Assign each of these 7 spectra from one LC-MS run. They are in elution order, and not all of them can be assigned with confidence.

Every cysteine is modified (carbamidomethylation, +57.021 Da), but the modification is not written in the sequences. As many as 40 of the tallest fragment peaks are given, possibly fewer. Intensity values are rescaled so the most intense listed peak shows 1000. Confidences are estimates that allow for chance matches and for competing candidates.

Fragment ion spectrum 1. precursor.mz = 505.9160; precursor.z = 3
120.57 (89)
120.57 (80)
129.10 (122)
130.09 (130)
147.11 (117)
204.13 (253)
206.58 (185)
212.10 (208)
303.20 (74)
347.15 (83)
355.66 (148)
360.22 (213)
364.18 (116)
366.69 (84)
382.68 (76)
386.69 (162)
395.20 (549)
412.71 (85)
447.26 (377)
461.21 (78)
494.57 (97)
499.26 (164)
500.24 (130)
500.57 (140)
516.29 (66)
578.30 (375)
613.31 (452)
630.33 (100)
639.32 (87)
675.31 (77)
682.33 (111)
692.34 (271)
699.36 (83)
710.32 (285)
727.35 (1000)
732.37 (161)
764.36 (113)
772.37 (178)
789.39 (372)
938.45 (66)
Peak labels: none
Best match: no confident match

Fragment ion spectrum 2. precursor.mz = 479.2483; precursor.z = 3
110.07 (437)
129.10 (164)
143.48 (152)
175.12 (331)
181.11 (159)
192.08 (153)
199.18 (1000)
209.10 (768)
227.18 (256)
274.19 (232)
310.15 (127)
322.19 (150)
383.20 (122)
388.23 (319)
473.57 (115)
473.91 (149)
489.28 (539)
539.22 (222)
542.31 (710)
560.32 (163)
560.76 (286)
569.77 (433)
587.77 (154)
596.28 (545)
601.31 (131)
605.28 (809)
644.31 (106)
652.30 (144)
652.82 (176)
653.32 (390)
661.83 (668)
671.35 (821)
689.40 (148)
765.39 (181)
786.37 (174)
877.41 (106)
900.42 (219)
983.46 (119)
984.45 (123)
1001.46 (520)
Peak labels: none
Best match: no reliable match

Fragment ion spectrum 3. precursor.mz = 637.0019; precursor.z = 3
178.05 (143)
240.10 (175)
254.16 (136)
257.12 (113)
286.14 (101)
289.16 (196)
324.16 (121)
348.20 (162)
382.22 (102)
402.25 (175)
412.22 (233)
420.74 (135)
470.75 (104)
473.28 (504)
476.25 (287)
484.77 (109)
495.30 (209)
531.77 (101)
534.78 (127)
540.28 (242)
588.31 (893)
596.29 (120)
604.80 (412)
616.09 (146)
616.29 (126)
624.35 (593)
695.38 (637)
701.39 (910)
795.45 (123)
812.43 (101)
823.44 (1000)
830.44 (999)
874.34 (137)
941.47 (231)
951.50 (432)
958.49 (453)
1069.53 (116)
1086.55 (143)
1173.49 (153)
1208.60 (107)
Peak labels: {"289.16": "y2", "402.25": "y3", "473.28": "y4", "588.31": "y5", "701.39": "y6", "830.44": "y7", "958.49": "y8", "1086.55": "y9", "254.16": "b2", "382.22": "b3", "495.30": "b4", "624.35": "b5", "695.38": "b6", "348.20": "b6^2", "823.44": "b7", "412.22": "b7^2", "951.50": "b8", "476.25": "b8^2", "540.28": "b9^2", "1208.60": "b10", "604.80": "b10^2", "812.43": "y7-H2O", "941.47": "y8-NH3", "470.75": "y8-H2O^2", "1069.53": "y9-NH3", "534.78": "y9-H2O^2", "531.77": "b9-NH3^2", "596.29": "b10-NH3^2", "795.45": "a7", "257.12": "internal QQ"}
Best match: RPQIEAQQQELDALNR
P(correct): 0.75

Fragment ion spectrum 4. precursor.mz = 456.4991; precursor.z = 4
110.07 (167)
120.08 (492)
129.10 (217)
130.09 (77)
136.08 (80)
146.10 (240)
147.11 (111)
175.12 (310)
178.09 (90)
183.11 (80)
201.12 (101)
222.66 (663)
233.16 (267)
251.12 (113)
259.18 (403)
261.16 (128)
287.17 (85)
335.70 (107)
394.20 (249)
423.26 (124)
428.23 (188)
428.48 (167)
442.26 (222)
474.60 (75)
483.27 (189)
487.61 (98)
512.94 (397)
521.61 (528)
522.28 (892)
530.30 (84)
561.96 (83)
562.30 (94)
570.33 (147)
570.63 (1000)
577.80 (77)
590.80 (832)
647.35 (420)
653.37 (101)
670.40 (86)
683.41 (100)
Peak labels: {"175.12": "y1", "222.66": "y3^2", "670.40": "y5", "335.70": "y5^2", "442.26": "y7^2", "522.28": "y8^2", "590.80": "y9^2", "394.20": "y9^3", "647.35": "y10^2", "474.60": "y11^3", "512.94": "y12^3", "561.96": "y13^3", "287.17": "b2", "530.30": "b4", "653.37": "y5-NH3", "259.18": "a2", "110.07": "Imm-H", "120.08": "Imm-F", "562.30": "y13^3+i"}
Best match: [+26.0157]-LFDKIHCVNPEIRR
P(correct): 0.65

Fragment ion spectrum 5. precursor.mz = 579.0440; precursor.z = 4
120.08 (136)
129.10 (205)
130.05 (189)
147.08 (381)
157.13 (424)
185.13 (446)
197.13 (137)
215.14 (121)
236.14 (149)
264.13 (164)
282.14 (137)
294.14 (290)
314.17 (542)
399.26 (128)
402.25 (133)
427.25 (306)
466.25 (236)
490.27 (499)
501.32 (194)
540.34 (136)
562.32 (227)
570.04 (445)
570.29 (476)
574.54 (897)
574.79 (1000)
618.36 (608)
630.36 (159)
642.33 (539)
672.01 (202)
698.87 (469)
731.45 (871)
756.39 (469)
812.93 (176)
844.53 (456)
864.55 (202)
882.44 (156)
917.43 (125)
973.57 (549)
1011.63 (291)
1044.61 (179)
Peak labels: {"402.25": "y3", "501.32": "y4", "630.36": "y5", "882.44": "y7", "562.32": "y9^2", "642.33": "y10^2", "698.87": "y11^2", "466.25": "y11^3", "756.39": "y12^2", "812.93": "y13^2", "672.01": "y16^3", "917.43": "b7", "282.14": "b2-H2O", "574.54": "precursor-H2O^4", "574.79": "precursor-NH3^4"}
Best match: [+42.0106]-EKIEM[+15.9949]LDLCLKDHEVNIR
P(correct): 0.50
Lower-ranked matches: EK[+42.0106]IEM[+15.9949]LDLCLKDHEVNIR 0.35
Too few site-determining ions to place the modification firmly.

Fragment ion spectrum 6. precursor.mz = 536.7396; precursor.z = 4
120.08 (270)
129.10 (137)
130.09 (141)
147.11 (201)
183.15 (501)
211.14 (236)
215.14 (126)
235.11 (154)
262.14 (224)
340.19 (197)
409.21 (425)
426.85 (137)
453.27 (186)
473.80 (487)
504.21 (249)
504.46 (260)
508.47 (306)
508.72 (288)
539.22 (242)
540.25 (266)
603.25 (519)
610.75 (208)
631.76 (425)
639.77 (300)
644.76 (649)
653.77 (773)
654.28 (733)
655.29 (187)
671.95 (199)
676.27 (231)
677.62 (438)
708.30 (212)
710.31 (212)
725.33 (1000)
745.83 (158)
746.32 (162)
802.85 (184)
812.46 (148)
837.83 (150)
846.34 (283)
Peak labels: {"147.11": "y1", "262.14": "y2", "409.21": "y3", "540.25": "y4", "725.33": "y6", "610.75": "y10^2", "676.27": "y11^2", "846.34": "y14^2", "508.47": "y17^4", "211.14": "b2", "453.27": "b4", "129.10": "y1-H2O", "130.09": "y1-NH3", "708.30": "y6-NH3", "837.83": "y14-NH3^2", "183.15": "a2", "215.14": "internal TL", "340.19": "internal PIE", "120.08": "Imm-F", "508.72": "y17^4+i"}
Best match: LPIEPNEMDQTLANMFDK and a calcium ion in place of two protons (+37.947 Da), position not fixed by the fragments
P(correct): 0.90

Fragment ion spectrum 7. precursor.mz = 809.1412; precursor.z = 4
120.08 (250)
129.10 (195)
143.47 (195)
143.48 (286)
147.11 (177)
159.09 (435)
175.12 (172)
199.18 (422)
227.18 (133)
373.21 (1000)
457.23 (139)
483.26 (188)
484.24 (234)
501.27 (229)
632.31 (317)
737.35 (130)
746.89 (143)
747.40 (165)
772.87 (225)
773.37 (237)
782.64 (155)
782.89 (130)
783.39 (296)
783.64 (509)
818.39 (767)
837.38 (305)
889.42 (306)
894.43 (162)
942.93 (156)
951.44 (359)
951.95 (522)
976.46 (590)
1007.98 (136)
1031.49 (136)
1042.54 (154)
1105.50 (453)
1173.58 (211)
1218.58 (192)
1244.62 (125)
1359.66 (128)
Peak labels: {"147.11": "y1", "373.21": "y3", "501.27": "y4", "632.31": "y5", "818.39": "y6", "889.42": "y7", "976.46": "y8", "1105.50": "y9", "1218.58": "y10", "227.18": "b2", "457.23": "b4", "1042.54": "b9", "1173.58": "b10", "1244.62": "b11", "1359.66": "b12", "737.35": "b13^2", "772.87": "b14^2", "837.38": "b15^2", "951.44": "b17^2", "1007.98": "b18^2", "129.10": "y1-H2O", "483.26": "y4-H2O", "484.24": "y4-NH3", "942.93": "b17-NH3^2", "199.18": "a2", "159.09": "Imm-W", "773.37": "b14^2+i", "951.95": "b17^2+i"}
Best match: IIDDLENKTMADNAELDIIESAWMQPEK as its M+1 isotope
P(correct): 0.99
Molecular formula: C139H222N34O50S2
Theoretical neutral mass: 3231.5315 Da
Matched intensity: 77%
Residues the ladder does not order: L5-T9, L16-D17, P26-E27

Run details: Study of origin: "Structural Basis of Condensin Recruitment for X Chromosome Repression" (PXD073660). organism=Caenorhabditis elegans. Recorded for this sample: treatment: BS3 cross-linking; dose: 0.5 mM BS3; extract: in-gel trypsin digest of cross-linked bands. Proteolysis was carried out with trypsin. Analysis was carried out on Orbitrap Ascend.